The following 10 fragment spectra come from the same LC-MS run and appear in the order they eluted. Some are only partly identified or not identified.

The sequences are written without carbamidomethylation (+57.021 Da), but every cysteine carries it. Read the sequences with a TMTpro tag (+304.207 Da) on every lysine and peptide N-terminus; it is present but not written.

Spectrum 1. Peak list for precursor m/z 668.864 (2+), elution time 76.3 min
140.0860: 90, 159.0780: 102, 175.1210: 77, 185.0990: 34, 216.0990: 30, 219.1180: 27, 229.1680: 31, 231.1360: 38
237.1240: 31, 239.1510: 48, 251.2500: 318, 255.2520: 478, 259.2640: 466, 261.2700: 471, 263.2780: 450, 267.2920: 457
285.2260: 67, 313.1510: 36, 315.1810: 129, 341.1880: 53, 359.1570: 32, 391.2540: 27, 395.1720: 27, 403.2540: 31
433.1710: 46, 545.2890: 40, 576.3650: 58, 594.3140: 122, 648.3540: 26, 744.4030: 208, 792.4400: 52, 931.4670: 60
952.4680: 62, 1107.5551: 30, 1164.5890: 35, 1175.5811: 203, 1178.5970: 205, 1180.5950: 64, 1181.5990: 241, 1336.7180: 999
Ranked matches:
  TGISECLPR, 0.90
PTMs: only the fixed ones
Intensity explained: 22%
Labelled peaks: 175.1210 = y1, 545.2890 = y4, 576.3650 = b3, 792.4400 = b5, 931.4670 = y8, 952.4680 = b6, 1336.7180 = p

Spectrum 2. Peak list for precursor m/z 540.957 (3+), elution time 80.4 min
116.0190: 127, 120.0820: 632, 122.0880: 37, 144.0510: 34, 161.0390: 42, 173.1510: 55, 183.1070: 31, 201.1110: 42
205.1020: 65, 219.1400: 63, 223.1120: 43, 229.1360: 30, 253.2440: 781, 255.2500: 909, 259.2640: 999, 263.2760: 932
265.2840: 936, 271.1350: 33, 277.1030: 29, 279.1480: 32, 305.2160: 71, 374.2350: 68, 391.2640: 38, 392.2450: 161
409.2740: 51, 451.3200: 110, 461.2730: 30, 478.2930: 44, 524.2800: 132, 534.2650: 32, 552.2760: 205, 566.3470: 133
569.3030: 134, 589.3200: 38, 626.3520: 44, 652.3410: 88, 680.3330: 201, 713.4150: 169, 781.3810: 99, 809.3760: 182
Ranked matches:
  SCQEVFDK, 0.99
PTMs: only the fixed ones
Intensity explained: 28%
Organism: Cricetulus griseus
Labelled peaks: 120.0820 = immonium F, 305.2160 = whole tag, 392.2450 = b1, 451.3200 = y1, 524.2800 = a2, 534.2650 = b2-H2O, 552.2760 = b2, 566.3470 = y2, 652.3410 = a3, 680.3330 = b3, 713.4150 = y3, 781.3810 = a4, 809.3760 = b4

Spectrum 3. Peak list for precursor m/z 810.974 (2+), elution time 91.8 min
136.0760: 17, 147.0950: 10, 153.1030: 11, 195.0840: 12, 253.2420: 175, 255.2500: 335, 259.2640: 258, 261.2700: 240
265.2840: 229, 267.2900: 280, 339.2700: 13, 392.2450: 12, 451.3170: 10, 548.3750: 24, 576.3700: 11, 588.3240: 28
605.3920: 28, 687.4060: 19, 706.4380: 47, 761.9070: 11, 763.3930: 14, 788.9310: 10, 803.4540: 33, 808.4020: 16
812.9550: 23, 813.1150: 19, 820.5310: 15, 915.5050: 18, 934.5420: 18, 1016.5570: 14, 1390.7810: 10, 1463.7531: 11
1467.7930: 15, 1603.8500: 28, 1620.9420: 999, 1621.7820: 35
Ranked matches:
  GPEVDITGPK, 0.90
PTMs: only the fixed ones
Intensity explained: 40%
Organism: Cricetulus griseus
Labelled peaks: 451.3170 = y1, 548.3750 = y2, 588.3240 = b3, 605.3920 = y3, 687.4060 = b4, 706.4380 = y4, 915.5050 = b6, 934.5420 = y6, 1016.5570 = b7, 1620.9420 = p

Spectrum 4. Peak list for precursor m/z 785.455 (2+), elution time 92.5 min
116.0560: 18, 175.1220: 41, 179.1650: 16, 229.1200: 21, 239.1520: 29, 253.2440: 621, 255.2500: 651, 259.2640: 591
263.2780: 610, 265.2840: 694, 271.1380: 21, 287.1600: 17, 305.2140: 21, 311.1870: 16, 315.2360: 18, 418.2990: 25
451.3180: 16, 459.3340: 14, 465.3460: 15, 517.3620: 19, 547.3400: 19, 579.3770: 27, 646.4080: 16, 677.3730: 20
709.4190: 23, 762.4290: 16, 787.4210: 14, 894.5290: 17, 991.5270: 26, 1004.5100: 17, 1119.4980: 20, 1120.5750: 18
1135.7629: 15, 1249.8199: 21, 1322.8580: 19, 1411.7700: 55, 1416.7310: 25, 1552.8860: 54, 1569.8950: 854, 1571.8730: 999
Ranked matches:
  LEELSDQK, 0.90
PTMs: only the fixed ones
Intensity explained: 18%
Labelled peaks: 305.2140 = whole tag, 418.2990 = b1, 451.3180 = y1, 547.3400 = b2, 579.3770 = y2, 677.3730 = y3-NH3, 894.5290 = y5, 991.5270 = b6, 1569.8950 = p

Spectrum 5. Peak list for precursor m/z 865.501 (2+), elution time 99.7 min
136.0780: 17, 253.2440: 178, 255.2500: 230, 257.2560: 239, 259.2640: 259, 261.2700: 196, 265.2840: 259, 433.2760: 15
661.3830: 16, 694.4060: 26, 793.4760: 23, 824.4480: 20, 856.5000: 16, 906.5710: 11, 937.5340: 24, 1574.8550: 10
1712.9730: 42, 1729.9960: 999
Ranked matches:
  QVEYLVNEK, 0.90
PTMs: only the fixed ones
Intensity explained: 45%
Organism: Cricetulus griseus
Labelled peaks: 136.0780 = immonium Y, 433.2760 = b1, 661.3830 = b3, 694.4060 = y3, 793.4760 = y4, 824.4480 = b4, 856.5000 = p-H2O^2, 906.5710 = y5, 937.5340 = b5, 1729.9960 = p

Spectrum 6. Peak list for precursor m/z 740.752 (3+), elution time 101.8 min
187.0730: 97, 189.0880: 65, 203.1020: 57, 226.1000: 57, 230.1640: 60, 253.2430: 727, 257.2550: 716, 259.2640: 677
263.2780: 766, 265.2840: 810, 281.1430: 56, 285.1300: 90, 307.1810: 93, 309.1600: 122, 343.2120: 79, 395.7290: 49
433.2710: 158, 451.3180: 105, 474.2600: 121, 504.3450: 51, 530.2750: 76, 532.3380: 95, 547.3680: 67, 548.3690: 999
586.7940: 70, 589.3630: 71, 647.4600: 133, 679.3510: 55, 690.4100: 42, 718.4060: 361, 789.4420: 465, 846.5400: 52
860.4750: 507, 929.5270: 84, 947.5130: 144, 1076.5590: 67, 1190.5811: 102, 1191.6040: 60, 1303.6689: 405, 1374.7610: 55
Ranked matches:
  QVGEAASENLAQAVPK, 0.99
PTMs: only the fixed ones
Intensity explained: 41%
Organism: Cricetulus griseus
Labelled peaks: 433.2710 = b1, 451.3180 = y1, 504.3450 = a2, 532.3380 = b2, 548.3690 = y2, 589.3630 = b3, 690.4100 = a4, 718.4060 = b4, 789.4420 = b5, 846.5400 = y5, 860.4750 = b6, 947.5130 = b7, 1076.5590 = b8, 1190.5811 = b9, 1303.6689 = b10

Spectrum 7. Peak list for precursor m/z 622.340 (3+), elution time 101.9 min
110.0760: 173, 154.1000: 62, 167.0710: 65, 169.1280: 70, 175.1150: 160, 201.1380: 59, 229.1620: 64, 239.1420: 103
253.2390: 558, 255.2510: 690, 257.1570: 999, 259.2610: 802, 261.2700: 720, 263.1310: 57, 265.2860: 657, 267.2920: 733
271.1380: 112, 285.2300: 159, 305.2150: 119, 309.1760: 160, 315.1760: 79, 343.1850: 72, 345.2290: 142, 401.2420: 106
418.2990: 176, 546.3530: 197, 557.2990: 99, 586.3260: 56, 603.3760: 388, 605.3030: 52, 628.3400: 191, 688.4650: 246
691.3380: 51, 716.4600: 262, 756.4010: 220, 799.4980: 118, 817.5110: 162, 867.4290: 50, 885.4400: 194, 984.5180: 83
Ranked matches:
  IQGLTVEQAEAVM[Oxidation]R, 0.90
PTMs: oxidation on M13
Intensity explained: 25%
Labelled peaks: 305.2150 = whole tag, 418.2990 = b1, 546.3530 = b2, 557.2990 = y5-CH4SO, 603.3760 = b3, 628.3400 = y6-CH4SO, 688.4650 = a4, 716.4600 = b4, 756.4010 = y7-CH4SO, 799.4980 = b5-H2O, 817.5110 = b5, 885.4400 = y8-CH4SO

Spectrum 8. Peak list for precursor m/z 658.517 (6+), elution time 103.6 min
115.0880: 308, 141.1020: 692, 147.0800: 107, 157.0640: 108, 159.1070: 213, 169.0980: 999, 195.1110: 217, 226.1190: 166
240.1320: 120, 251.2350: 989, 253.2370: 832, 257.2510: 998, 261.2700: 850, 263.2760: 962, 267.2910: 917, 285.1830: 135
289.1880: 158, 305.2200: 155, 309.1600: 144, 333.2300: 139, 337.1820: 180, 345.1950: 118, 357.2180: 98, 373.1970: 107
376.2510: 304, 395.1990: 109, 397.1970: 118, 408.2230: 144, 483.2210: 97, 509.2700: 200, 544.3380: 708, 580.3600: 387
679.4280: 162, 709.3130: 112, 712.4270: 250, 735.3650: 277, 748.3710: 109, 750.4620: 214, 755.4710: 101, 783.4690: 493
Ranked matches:
  APAPAAPPAAATPEPQGEAPPAAATASSEQSVAVKE, 0.60
  none of these, 0.40
Labelled peaks: 376.2510 = b1, 544.3380 = b3, 580.3600 = y2, 679.4280 = y3, 712.4270 = b5, 750.4620 = y4, 755.4710 = a6, 783.4690 = b6

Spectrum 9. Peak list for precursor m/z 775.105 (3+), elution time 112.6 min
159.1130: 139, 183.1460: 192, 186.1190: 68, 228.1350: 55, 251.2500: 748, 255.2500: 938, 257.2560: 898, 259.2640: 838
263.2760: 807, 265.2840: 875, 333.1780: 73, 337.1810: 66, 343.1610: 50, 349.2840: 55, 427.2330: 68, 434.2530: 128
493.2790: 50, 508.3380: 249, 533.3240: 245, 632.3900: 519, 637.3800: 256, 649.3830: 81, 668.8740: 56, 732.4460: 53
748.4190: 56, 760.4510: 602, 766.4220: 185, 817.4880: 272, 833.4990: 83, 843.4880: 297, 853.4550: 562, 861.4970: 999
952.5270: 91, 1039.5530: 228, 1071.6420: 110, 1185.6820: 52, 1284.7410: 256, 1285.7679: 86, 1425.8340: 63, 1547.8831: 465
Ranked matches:
  EVVQTPLNVSVSEEGK, 0.99
PTMs: only the fixed ones
Intensity explained: 42%
Labelled peaks: 228.1350 = internal-VQ, 427.2330 = y5^2, 434.2530 = b1, 508.3380 = y2, 533.3240 = b2, 632.3900 = b3, 637.3800 = y3, 748.4190 = y4-H2O, 760.4510 = b4, 766.4220 = y4, 833.4990 = a5, 843.4880 = b5-H2O, 853.4550 = y5, 861.4970 = b5, 952.5270 = y6, 1039.5530 = y7, 1071.6420 = b7, 1185.6820 = b8, 1284.7410 = b9

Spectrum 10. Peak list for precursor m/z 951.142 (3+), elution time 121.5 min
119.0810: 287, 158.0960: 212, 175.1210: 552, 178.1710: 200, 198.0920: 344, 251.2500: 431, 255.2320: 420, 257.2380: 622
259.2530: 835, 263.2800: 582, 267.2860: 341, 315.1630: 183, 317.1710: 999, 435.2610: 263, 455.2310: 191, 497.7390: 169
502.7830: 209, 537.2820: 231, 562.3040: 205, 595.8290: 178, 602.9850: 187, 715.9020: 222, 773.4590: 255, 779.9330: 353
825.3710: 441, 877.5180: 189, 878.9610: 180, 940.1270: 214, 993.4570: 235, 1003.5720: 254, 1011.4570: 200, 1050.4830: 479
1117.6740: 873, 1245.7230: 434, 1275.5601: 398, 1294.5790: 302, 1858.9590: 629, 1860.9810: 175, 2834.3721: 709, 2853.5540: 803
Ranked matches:
  EQLVTQLQWQENGPASSDTPYR, 0.60
  none of these, 0.40
Labelled peaks: 175.1210 = y1, 825.3710 = y7, 993.4570 = y9, 1003.5720 = b6, 1050.4830 = y10, 1275.5601 = y12-H2O, 1858.9590 = b13

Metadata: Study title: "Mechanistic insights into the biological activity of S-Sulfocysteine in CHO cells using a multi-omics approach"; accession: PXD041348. Sample species: Cricetulus griseus. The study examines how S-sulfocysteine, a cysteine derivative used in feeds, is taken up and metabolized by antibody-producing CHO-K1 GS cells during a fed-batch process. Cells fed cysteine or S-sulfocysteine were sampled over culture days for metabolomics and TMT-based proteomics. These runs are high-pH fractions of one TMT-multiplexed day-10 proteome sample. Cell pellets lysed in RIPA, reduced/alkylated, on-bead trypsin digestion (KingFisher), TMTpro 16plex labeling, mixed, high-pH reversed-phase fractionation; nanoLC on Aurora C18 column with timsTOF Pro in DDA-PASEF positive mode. The sample: run type: fraction series; strain: CHO-K1 GS; material: cells; extract: tryptic peptides, high pH reversed-phase fraction; fraction: fraction 2. The peptides come from proteins digested with trypsin. The measurements were made on timsTOF Pro.